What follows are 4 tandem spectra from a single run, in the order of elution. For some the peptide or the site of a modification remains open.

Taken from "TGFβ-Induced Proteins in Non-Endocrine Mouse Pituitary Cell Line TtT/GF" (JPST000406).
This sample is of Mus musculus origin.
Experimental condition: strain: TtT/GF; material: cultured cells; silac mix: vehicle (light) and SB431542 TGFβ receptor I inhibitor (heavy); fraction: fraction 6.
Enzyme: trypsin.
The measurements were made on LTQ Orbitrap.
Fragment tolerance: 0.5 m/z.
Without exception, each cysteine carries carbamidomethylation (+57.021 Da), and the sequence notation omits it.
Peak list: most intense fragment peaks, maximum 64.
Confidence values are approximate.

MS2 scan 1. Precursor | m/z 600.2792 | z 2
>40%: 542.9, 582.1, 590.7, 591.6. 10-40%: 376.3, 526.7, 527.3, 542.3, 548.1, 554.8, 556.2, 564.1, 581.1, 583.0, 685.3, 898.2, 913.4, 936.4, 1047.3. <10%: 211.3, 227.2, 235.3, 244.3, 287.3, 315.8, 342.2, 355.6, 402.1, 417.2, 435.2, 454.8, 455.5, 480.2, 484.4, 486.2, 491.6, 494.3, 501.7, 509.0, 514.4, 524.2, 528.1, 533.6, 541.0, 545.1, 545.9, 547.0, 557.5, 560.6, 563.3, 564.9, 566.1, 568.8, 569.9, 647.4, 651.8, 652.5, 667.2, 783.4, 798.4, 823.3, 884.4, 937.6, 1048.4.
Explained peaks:
542.9,y9++
548.1,y4
685.3,y5
1047.3,b9
913.4,y7
417.2,y3
514.4,y8++
798.4,y6
783.4,b7
402.1,b4
1048.4,b9 iso1
884.4,b8
667.2,y5-H2O
Hits:
1. DGNDLHMTYK[Label:13C(6)] (prob. 0.99)
Mods: a heavy SILAC label on K10
Mass error: +4.5 ppm
Share of listed intensity explained: 20%
Cleavages seen: 9 of 9
Precursor neutral mass: 1198.544 Da
Order not shown by the fragments: none

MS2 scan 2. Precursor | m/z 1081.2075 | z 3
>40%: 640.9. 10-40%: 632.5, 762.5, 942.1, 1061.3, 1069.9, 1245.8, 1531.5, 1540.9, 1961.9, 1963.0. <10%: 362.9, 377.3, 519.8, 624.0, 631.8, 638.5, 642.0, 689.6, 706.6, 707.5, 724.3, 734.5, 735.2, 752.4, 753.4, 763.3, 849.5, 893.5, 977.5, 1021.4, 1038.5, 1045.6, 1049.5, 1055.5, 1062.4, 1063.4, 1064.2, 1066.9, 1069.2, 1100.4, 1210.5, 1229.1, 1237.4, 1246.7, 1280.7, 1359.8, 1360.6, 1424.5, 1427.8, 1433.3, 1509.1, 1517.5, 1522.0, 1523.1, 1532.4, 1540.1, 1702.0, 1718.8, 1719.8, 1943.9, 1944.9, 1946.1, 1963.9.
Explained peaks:
640.9,y12++
1961.9,b18
762.5,y15++
1963.0,b18 iso1
1245.8,y24++
942.1,y18++
1531.5,b29++ or y29-H2O++
1433.3,b27++
1718.8,b15
1944.9,b18-NH3
752.4,b6
1943.9,b18-H2O
1719.8,b15 iso1
893.5,y8-NH3
753.4,b6 iso1
1540.1,y29++
1427.8,y27++
1280.7,y12
1946.1,b18-NH3 iso1
1359.8,b12
1045.6,b9
849.5,b7
377.3,y3
707.5,y6-NH3
362.9,y6++
519.8,y10++
Hits:
1. R[Label:13C(6)]PQYSNPPVQGEVMEGADNQGAGEQGR[Label:13C(6)]PVR[Label:13C(6)] (prob. 0.90)
Mods: a heavy SILAC label on R1, a heavy SILAC label on R27 and a heavy SILAC label on R30
Mass error: +5.5 ppm
Share of listed intensity explained: 63%
Cleavages seen: 11 of 29
Precursor neutral mass: 3240.601 Da
Order not shown by the fragments: P2-Q3, Y4-N6, P8-V9, Q10-E12, V13-E15, G16-D18, N19-Q20, G21-E24, Q25-R27, P28-R30

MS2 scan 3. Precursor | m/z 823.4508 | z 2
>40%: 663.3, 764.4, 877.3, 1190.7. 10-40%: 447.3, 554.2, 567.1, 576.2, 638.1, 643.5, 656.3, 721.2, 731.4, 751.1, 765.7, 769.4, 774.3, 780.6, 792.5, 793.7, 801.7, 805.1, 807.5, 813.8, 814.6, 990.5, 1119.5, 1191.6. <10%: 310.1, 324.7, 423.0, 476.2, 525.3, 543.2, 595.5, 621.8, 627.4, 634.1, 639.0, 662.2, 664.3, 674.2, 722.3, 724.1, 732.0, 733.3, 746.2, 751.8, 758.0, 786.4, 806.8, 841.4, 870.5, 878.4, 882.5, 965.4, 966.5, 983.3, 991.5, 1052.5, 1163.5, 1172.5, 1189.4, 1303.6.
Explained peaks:
764.4,y6
877.3,y7
1190.7,y10
663.3,y5
990.5,y8
1119.5,y9
769.4,b8
731.4,y13++
656.3,b7
576.2,y4
643.5,y11-H2O++
447.3,y3
814.6,prec-H2O++
1191.6,y10 iso1
882.5,b9
878.4,y7 iso1
991.5,y8 iso1
310.1,y2
664.3,y5 iso1
1303.6,y11
1172.5,y10-H2O
1052.5,b11-H2O
746.2,y6-H2O
965.4,b10-H2O
Hits:
1. ALSAIAELLTSEHER[Label:13C(6)] (prob. 0.99)
Mods: a heavy SILAC label on R15
Mass error: +5.6 ppm
Share of listed intensity explained: 61%
Cleavages seen: 11 of 14
Precursor neutral mass: 1644.887 Da
Order not shown by the fragments: A1-L2, S3-A4, E14-R15

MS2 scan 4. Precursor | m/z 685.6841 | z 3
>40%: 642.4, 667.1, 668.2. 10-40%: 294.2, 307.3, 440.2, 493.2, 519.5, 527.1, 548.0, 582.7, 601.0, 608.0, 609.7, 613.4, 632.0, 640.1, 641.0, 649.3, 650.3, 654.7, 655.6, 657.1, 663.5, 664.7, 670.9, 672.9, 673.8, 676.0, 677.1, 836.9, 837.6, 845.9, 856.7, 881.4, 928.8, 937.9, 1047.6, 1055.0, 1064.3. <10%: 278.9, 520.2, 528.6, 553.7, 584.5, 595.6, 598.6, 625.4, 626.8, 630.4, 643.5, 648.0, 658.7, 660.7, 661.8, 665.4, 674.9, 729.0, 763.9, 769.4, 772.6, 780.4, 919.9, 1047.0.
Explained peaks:
672.9,b13-H2O++
881.4,b17++
609.7,b11++
519.5,b10-H2O++
845.9,b16++
937.9,b18++
601.0,b11-H2O++
493.2,y4
294.2,y2
528.6,b10++
780.4,y7
Hits:
1. HEALMSDLSAYGSSIQALR[Label:13C(6)] (prob. 0.25)
Precursor neutral mass: 2054.030 Da